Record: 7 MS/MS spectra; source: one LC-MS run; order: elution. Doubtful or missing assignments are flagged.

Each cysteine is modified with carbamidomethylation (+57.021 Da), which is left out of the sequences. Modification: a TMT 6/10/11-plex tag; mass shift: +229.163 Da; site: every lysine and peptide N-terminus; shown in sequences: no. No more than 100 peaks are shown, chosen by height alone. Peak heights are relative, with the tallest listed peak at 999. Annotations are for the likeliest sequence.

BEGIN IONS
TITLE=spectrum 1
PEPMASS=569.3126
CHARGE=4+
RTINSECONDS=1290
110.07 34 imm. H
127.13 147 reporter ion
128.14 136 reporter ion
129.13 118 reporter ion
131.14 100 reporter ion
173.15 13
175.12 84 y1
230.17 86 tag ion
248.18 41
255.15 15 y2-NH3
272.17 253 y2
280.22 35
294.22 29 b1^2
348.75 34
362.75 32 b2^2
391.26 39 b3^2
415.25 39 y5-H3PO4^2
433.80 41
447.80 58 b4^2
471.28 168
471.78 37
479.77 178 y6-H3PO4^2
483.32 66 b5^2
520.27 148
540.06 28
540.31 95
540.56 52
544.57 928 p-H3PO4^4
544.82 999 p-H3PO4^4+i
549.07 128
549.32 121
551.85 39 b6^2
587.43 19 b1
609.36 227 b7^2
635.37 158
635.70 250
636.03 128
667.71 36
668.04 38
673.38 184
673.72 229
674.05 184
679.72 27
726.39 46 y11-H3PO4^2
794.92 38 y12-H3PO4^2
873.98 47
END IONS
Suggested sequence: KHGLAHDEMKS[+79.9663]PR as its M+1 isotope (99%)
Protein's organism: Homo sapiens

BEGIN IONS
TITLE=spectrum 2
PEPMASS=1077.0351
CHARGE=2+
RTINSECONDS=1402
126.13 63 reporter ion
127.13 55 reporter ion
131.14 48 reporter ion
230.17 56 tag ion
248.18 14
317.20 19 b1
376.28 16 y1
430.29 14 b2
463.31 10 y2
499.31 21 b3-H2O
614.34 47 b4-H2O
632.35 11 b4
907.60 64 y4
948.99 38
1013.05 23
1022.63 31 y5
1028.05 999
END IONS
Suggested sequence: SLSDS[+79.9663]ESDDSKSK as its M+1 isotope (60%); else SLSDSES[+79.9663]DDSKSK as its M+1 isotope (25%); else SLS[+79.9663]DSESDDSKSK as its M+1 isotope (10%)
Same sequence; the site is what is uncertain.
Protein's organism: Homo sapiens

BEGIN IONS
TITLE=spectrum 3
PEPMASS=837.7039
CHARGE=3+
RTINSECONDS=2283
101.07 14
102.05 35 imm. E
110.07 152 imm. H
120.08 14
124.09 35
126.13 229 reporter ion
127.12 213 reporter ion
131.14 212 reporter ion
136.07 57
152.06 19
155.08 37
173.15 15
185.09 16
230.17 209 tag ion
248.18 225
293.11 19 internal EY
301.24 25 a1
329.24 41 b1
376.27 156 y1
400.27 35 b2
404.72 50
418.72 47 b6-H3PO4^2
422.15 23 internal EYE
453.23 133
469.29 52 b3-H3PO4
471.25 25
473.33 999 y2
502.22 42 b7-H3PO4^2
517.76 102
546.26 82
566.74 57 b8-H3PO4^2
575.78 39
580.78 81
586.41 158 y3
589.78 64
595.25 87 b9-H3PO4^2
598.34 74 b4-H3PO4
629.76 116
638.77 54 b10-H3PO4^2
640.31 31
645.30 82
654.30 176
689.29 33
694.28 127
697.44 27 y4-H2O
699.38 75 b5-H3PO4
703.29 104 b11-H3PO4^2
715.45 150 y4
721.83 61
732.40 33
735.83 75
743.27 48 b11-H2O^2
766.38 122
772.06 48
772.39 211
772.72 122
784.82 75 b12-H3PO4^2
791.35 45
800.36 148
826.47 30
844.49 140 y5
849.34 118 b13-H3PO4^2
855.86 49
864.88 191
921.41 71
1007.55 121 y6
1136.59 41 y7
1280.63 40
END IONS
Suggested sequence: VAS[+79.9663]ETHS[+79.9663]EGSEYEELPK as its M+1 isotope (95%)
Protein's organism: Homo sapiens

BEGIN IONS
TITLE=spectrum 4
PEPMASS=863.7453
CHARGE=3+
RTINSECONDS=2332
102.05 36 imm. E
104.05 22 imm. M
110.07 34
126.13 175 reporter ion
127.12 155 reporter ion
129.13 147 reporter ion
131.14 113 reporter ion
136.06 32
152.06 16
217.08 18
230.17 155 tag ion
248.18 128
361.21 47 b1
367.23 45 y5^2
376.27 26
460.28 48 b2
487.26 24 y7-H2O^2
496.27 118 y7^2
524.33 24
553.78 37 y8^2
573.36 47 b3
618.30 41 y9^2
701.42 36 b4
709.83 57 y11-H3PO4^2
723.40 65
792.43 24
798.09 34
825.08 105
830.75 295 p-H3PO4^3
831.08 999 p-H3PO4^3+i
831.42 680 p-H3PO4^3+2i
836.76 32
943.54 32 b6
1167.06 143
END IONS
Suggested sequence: MVIQEIENS[+79.9663]EDEEGKSGR as its M+1 isotope (85%); else MVIQEIENSEDEEGKS[+79.9663]GR as its M+1 isotope (5%)
Same sequence; the site is what is uncertain.
Protein's organism: Homo sapiens

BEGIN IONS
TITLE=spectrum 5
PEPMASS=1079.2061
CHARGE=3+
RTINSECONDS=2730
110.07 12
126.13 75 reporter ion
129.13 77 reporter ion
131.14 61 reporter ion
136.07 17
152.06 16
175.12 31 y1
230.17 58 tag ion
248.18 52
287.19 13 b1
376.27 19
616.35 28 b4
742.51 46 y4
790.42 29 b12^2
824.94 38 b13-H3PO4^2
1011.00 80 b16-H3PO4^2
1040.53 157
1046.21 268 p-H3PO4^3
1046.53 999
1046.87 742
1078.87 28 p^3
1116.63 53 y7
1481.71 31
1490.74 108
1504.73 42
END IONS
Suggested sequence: GVTEAIQNFSFRS[+79.9663]QEDMNEPLKR as its M+1 isotope (75%); else GVTEAIQNFS[+79.9663]FRSQEDMNEPLKR as its M+1 isotope (15%)
Same sequence; the site is what is uncertain.
Protein's organism: Homo sapiens

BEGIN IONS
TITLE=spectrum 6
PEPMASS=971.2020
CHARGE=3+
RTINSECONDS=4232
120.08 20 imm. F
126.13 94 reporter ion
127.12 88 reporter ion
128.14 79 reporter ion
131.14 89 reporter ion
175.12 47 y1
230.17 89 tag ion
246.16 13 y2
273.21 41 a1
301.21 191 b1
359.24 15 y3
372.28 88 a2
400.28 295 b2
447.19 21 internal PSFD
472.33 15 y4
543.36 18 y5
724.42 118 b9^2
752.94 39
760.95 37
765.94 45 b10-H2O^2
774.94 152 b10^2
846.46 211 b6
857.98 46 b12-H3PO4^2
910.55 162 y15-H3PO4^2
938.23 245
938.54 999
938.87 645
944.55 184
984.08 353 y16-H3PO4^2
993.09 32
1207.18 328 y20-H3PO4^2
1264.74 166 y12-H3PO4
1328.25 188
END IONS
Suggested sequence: AVPSFDFPKTPS[+79.9663]SQNLLALLAR as its M+1 isotope (55%); else AVPSFDFPKT[+79.9663]PSSQNLLALLAR as its M+1 isotope (30%); else AVPSFDFPKTPSS[+79.9663]QNLLALLAR as its M+1 isotope (15%)
Same sequence; the site is what is uncertain.
Protein's organism: Homo sapiens

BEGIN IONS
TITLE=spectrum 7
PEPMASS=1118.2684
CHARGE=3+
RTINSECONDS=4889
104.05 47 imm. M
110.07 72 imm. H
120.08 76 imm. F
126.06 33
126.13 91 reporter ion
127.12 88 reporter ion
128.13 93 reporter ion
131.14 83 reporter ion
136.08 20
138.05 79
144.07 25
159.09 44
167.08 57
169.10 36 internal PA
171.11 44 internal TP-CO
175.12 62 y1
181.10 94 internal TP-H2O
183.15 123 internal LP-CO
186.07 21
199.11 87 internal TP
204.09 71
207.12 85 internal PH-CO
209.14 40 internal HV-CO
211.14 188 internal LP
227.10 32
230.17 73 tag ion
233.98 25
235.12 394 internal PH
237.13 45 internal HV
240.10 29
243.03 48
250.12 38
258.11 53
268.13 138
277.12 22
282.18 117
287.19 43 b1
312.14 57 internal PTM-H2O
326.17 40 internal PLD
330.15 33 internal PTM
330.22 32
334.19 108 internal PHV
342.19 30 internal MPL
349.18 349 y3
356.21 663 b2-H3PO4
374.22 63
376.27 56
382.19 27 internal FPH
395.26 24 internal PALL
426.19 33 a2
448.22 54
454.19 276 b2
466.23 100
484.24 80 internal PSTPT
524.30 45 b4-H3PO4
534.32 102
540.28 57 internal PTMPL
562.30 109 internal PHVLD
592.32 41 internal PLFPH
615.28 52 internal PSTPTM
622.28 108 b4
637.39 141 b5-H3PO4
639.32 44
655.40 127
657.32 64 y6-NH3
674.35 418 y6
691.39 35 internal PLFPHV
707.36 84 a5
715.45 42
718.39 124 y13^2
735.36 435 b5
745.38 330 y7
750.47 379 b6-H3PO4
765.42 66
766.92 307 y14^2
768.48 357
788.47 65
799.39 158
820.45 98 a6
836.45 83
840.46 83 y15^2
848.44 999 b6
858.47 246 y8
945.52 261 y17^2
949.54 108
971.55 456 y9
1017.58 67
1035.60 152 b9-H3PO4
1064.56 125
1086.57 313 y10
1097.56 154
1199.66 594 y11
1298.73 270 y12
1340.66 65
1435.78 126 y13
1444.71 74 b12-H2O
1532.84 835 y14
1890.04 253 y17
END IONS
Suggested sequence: GS[+79.9663]PALLPSTPTMPLFPHVLDLLAPLDSSR as its M+1 isotope (99%)
Protein's organism: Homo sapiens

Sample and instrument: Taxonomy: Homo sapiens. Sample details: strain: NCI-H1155; material: cells; health: lung cancer cell line; dose: 1 µM; time: 3 h; extract: IMAC phosphopeptide enrichment; tmt channels: DMSO vehicle, foretinib, cabozantinib (duplicates each). Proteolysis: trypsin. The measurements were made on Q Exactive.